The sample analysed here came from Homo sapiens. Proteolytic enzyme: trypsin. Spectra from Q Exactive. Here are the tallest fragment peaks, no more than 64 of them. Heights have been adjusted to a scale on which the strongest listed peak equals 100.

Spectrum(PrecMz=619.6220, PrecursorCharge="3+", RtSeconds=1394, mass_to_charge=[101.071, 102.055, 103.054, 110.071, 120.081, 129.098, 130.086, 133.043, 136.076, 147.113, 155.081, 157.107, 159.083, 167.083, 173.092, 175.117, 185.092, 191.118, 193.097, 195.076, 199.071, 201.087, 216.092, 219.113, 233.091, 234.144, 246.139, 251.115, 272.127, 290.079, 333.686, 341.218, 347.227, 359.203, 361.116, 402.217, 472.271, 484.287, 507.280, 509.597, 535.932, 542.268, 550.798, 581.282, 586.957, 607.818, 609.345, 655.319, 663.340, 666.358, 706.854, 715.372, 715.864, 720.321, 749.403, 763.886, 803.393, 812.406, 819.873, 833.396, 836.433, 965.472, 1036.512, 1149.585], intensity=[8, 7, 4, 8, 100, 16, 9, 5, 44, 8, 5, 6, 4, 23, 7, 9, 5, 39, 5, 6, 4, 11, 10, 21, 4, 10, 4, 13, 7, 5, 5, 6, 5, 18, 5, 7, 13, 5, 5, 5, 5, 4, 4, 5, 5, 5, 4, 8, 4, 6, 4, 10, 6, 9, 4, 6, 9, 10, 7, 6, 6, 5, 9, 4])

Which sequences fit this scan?
FAEAEC(+57.02)LAESHQHLSK
Confidence in the match: confident, 99%
Lower-ranked matches: n/a

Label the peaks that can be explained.
mz,ion
120.08,Imm-F
191.12,a2
219.11,b2
234.14,y2
1036.51,y9
130.09,y1-NH3
110.07,Imm-H
147.11,y1
655.32,y11 2+
101.07,Imm-Q
102.06,Imm-E
819.87,y14 2+
836.43,y7
965.47,y8
133.04,Imm-C(cam)
347.23,y3
484.29,y4
361.12,internal-AEC(+57.02)
1149.59,y10
749.40,y6

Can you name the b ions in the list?
b2.

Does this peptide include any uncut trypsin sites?
None were missed.

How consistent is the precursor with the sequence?
The error is -4.4 ppm, given a calculated m/z of 619.6247.